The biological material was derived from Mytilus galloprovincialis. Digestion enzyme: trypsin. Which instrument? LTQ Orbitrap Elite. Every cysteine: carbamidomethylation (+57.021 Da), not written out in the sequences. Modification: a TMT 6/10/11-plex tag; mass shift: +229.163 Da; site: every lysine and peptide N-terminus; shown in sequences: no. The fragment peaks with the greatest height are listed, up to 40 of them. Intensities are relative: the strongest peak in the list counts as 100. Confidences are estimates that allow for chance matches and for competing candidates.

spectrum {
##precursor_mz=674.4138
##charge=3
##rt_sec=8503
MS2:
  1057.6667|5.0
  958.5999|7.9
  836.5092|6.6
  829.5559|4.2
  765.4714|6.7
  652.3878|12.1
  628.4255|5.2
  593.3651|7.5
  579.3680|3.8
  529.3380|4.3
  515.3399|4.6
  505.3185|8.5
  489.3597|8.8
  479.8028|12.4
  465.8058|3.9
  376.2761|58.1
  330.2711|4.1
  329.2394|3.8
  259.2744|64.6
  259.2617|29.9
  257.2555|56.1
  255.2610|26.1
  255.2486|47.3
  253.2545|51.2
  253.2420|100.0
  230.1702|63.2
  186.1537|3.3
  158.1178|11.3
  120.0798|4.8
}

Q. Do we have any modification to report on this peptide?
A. No modification to report.

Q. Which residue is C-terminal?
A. It is lysine (K).

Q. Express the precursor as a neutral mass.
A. Taking the proton mass 1.00728 off the m/z and then multiplying by 3 gives 2020.220 Da.

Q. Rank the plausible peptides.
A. {"KLEEVQALFEK": "99%"}

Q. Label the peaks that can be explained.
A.
* 120.0798 = Imm-F
* 230.1702 = tag ion
* 376.2761 = y1
* 479.8028 = b4²⁺
* 505.3185 = y2
* 529.3380 = b5²⁺
* 593.3651 = b6²⁺
* 652.3878 = y3
* 765.4714 = y4
* 829.5559 = b3
* 836.5092 = y5
* 958.5999 = b4
* 1057.6667 = b5

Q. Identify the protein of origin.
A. MFS transporter, SP family, solute carrier family 2 (Myo-inositol transporter), member 13 (MGAL_10B074826, A0A8B6DDM4), residues 243 to 253.

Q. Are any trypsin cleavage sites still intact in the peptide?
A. Count: 1. Location: after K1.

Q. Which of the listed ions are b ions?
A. b3, b4, b5 and b6.

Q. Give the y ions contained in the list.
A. y1, y2, y3, y4 and y5.